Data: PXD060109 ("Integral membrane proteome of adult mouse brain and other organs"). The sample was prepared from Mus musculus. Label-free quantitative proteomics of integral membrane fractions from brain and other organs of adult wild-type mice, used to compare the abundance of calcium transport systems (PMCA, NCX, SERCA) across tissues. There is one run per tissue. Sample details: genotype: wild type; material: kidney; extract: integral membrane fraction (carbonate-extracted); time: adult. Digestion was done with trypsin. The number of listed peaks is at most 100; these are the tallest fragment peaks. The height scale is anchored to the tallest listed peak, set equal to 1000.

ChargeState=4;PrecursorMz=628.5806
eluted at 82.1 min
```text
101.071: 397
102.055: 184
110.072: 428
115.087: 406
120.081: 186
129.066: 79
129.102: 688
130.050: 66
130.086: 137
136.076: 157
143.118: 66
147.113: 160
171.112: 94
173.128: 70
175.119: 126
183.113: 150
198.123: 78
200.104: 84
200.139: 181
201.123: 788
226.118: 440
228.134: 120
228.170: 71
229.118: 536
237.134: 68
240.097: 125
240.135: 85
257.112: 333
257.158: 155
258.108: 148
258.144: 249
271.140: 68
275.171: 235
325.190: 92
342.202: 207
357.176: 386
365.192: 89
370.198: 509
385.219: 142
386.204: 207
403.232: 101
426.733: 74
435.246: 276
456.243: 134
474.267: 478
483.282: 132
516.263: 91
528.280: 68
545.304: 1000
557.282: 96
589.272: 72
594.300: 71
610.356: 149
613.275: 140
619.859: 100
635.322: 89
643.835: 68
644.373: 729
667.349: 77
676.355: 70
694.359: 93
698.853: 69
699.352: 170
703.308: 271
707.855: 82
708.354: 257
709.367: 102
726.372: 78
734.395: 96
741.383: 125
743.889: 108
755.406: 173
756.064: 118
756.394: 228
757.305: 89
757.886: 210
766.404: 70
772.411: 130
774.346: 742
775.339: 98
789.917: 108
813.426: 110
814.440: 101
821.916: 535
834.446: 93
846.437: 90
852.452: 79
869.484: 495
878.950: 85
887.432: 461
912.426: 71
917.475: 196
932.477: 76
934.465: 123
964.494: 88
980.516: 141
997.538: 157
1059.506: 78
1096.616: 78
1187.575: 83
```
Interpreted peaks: y1 (147.113), y2 (275.171), y3 (403.232), y4 (474.267), y5 (545.304), y6 (644.373), y8 (869.484), y8^2 (435.246), y9 (997.538), y10 (1096.616), y13^2 (741.383), y16^3 (594.300), y17^2 (964.494), b2 (229.118), b3 (357.176), b4 (456.243), b7 (846.437), b8 (917.475), b12^2 (708.354), b13^2 (757.886), b14^2 (821.916), b16^2 (934.465), y1-18 (129.102), y1-17 (130.086), y2-18 (257.158), y2-17 (258.144), y3-18 (385.219), y3-17 (386.204), y5-17 (528.280), y7-17 (755.406), y8-17 (852.452), y8-17^2 (426.733), y9-17 (980.516), b12-18^2 (699.352), a2 (201.123), internal VA-28 (143.118), internal VA (171.112), internal QP-28 (198.123), internal AQ (200.104), internal QV-28 (200.139), internal QP (226.118), internal QV (228.134), internal VK (228.170), internal HV (237.134), internal EQ-18 (240.097), internal EQ (258.108), internal AAQ (271.140), internal HVQ (365.192), Imm-Q (101.071), Imm-E (102.055), Imm-H (110.072), Imm-F (120.081)
Top hit: VEQVKFDALTM(ox)HVQPQVAAQQK (0.99)
Calculated mass: 2510.2951 Da
Share of listed intensity explained: 64%
Bonds covered: 17 of 21
Protein: Villin-1 (Vil1, Q62468)
Precursor neutral mass: 2510.293 Da
Order not fixed by the main ion series: V1-E2, T10-H12, P15-Q16